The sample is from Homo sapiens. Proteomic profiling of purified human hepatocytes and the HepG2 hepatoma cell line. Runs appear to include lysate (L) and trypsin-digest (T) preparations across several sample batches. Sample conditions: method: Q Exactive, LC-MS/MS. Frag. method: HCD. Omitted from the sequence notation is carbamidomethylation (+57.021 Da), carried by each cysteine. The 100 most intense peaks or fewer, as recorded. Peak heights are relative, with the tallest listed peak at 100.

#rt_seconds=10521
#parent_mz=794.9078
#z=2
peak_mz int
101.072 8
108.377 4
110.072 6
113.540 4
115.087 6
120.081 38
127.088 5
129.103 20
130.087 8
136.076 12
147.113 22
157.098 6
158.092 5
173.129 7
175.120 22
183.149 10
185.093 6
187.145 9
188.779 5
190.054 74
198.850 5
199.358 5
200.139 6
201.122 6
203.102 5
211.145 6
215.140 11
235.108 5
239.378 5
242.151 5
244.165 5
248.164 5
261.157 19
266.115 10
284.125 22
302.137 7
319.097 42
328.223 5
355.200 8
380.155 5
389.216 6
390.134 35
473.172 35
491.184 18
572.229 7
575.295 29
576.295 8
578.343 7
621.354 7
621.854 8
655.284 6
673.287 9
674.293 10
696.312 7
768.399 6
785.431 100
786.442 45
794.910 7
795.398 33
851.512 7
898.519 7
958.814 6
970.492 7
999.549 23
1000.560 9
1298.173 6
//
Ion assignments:
147.113	y1 +K
261.157	y2 +N
389.216	y3 +Q
575.295	y4 +W
785.431	y6 +PI
898.519	y7 +I
190.054	b1 +(+42.01)-M(+15.99)
319.097	b2 +E
390.134	b3 +A
491.184	b4 +T
129.103	y1-18
130.087	y1-17
768.399	y6-17
473.172	b4-18
673.287	b6-18
794.910	prec^2
173.129	int. TV-28
183.149	int. IP-28
187.145	int. TI-28
201.122	int. TV
211.145	int. IP
215.140	int. TI
284.125	int. EAT-18
302.137	int. EAT
101.072	imm(Q)
576.295	y4 isotope
Candidate sequences: {"(+42.01)-M(+15.99)EATVTIPIWQNK": "99%"}
PTMs: acetylation on the N-terminus and oxidation on M1 | Bonds covered: 10 of 12 | From protein: Mitochondrial fission regulator 1-like (MTFR1L, Q9H019) | Residues: 4-16 | Precursor neutral mass: 1587.801 Da | Residues whose order the peaks leave open: V5-T6, P8-I9